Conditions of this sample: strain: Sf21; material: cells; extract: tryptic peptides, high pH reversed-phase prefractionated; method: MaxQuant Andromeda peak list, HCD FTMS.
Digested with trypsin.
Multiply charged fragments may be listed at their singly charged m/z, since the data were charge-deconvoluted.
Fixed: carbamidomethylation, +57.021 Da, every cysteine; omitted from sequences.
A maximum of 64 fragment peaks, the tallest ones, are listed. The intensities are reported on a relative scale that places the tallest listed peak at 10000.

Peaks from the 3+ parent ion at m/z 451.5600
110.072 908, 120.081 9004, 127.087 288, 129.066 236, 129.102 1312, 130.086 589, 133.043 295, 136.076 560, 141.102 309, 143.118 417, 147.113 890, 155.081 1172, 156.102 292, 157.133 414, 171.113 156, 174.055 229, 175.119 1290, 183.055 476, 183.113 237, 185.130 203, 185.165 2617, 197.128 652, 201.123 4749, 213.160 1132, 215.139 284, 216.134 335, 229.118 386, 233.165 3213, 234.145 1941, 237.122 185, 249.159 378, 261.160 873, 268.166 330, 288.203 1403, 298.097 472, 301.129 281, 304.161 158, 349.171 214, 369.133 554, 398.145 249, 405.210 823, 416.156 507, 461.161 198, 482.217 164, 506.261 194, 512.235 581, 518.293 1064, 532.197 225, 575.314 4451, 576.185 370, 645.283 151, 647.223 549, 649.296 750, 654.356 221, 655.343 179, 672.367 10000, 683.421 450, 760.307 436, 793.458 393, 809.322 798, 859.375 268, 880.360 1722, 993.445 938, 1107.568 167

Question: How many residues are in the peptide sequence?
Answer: Peptide length = 11 residues.

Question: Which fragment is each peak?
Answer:
147.113  y1
234.145  y2
349.171  y3
512.235  y4
649.296  y5
809.322  y6
880.360  y7
993.445  y8
261.160  b2
129.102  y1-H2O
130.086  y1-NH3
216.134  y2-H2O
233.165  a2
369.133  internal ACH
416.156  internal HYD
461.161  internal CHY
482.217  internal LACH
532.197  internal ACHY
576.185  internal CHYD
110.072  H immonium
120.081  F immonium
133.043  C(cam) immonium
136.076  Y immonium

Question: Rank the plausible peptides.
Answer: FLVLACHYDSK
Probability: 99%

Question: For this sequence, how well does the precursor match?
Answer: The error is -1.0 ppm relative to the theoretical m/z of 451.5604.

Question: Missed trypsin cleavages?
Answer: None.